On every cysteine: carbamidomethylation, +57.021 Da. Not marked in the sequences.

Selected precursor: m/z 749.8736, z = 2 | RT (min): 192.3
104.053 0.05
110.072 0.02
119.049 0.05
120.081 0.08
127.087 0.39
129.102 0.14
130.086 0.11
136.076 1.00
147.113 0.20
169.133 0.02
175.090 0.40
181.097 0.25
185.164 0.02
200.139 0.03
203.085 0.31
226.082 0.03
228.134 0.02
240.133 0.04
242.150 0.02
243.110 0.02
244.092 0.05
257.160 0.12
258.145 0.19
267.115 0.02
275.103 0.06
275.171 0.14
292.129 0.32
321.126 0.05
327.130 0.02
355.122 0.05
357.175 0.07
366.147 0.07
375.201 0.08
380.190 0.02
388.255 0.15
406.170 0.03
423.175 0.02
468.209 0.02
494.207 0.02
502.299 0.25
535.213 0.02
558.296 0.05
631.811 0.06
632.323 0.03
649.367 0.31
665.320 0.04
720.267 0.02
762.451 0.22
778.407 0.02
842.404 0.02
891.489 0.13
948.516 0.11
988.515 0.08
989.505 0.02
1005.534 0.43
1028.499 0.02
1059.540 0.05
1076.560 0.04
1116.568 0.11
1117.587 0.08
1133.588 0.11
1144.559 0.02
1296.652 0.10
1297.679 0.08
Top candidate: AMYQNELFNLQK [99%]
Formula: C67H103N17O20S; Calculated mass: 1497.7286 Da; Error: +2.7 ppm; Intensity explained: 77%; Protein: Ras GTPase-activating-like protein IQGAP2 (IQGAP2, Q13576); Species: Homo sapiens; Precursor neutral mass: 1497.733 Da
Peak annotations: 147.113 y1, 275.171 y2, 388.255 y3, 502.299 y4, 649.367 y5, 762.451 y6, 891.489 y7, 1005.534 y8, 1133.588 y9, 1296.652 y10, 203.085 b2, 366.147 b3, 494.207 b4, 129.102 y1-H2O, 130.086 y1-NH3, 257.160 y2-H2O, 258.145 y2-NH3, 988.515 y8-NH3, 1116.568 y9-NH3, 558.296 y9-H2O++, 720.267 b6-NH3, 175.090 a2, 200.139 internal-NL-CO, 226.082 internal-NE-H2O, 228.134 internal-NL, 242.150 internal-LQ, 243.110 internal-QN, 244.092 internal-NE, 292.129 internal-YQ, 357.175 internal-NEL, 375.201 internal-LFN, 406.170 internal-YQN, 535.213 internal-YQNE, 104.053 immonium M, 120.081 immonium F, 136.076 immonium Y

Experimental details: The material is from Homo sapiens. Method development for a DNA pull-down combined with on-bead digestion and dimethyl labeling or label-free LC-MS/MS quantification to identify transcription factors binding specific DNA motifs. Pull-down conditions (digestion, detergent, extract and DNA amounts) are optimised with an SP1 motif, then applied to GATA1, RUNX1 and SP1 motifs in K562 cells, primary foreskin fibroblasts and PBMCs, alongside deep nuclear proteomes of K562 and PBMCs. Sample details: material: peripheral blood mononuclear cell nuclear extract; treatment: none (nuclear proteome); extract: nuclear extract, FASP digest; method: label-free, SAX fractionation; fraction: SAX pH 8. The data were collected using HCD fragmentation.